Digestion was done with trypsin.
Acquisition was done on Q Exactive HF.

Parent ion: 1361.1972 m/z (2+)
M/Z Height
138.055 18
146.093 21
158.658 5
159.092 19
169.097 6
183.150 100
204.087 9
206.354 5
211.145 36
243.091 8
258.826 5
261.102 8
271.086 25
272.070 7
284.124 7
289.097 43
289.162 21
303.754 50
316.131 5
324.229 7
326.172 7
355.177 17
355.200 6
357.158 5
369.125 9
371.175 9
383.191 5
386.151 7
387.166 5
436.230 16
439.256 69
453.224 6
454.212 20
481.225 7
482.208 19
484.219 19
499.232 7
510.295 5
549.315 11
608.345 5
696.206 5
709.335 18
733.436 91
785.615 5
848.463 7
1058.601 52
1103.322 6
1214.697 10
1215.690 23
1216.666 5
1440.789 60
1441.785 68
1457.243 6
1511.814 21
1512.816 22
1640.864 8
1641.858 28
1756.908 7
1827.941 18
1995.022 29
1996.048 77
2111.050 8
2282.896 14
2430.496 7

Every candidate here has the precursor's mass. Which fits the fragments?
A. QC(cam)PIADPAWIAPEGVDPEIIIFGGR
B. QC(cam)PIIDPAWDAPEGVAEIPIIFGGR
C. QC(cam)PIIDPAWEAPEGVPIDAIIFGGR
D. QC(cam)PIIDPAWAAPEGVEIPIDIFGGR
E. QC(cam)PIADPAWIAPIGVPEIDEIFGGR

C = QC(cam)PIIDPAWEAPEGVPIDAIIFGGR.

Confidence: 0.99
Ion assignments: y3 (289.16), y4 (436.23), y5 (549.32), y7 (733.44), y8 (848.46), y10 (1058.60), y12 (1214.70), y14 (1440.79), y15 (1511.81), y16 (1640.86), y19 (1995.02), b2 (289.10), b3 (386.15), b4 (499.23), b2-H2O (271.09), b2-NH3 (272.07), b3-NH3 (369.13), b4-H2O (481.23), b4-NH3 (482.21), b6-H2O (709.34), a2 (261.10), internal-DPA (284.12), internal-PII (324.23), internal-IDP (326.17), internal-PAW (355.18), internal-C(cam)PI (371.18), internal-PEGV (383.19), internal-AWE (387.17), internal-PIID (439.26), internal-PAWE (484.22), internal-PIDAI (510.30), imm W (159.09), y14 iso1 (1441.79), y15 iso1 (1512.82)